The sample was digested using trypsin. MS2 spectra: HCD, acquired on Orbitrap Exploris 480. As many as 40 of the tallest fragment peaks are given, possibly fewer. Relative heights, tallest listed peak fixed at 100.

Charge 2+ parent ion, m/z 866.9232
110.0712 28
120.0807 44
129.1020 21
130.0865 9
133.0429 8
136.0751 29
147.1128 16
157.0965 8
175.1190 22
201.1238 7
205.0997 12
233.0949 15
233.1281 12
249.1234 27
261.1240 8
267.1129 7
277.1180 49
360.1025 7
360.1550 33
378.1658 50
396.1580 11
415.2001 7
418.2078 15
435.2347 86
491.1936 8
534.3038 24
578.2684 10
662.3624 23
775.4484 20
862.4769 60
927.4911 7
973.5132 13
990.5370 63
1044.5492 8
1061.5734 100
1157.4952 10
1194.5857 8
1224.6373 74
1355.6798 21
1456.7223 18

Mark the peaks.
120.0807 (imm. F); 136.0751 (imm. Y); 175.1190 (y1); 201.1238 (int. SL); 205.0997 (int. TM-28); 233.0949 (int. TM); 233.1281 (int. PY-28); 249.1234 (a2); 261.1240 (int. PY); 277.1180 (b2); 360.1550 (b3-18); 378.1658 (b3); 396.1580 (int. TMY); 418.2078 (y3-17); 435.2347 (y3); 491.1936 (b4-18); 534.3038 (y4); 662.3624 (y5); 775.4484 (y6); 862.4769 (y7); 973.5132 (y8-17); 990.5370 (y8); 1044.5492 (y9-17); 1061.5734 (y9); 1224.6373 (y10); 1355.6798 (y11); 1456.7223 (y12)

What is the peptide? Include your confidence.
FETMYAQSLQVPYR - almost certain, 99%

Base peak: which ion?
The peak at m/z 1061.5734 is y9: the last 9 residues (AQSLQVPYR), charge 1+.

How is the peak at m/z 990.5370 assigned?
The identity of the m/z 990.5370 peak is y8: the last 8 residues (QSLQVPYR), charge 1+.

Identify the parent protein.
ATP-dependent translocase ABCB1 (Abcb1b, P06795), residues 914 to 927.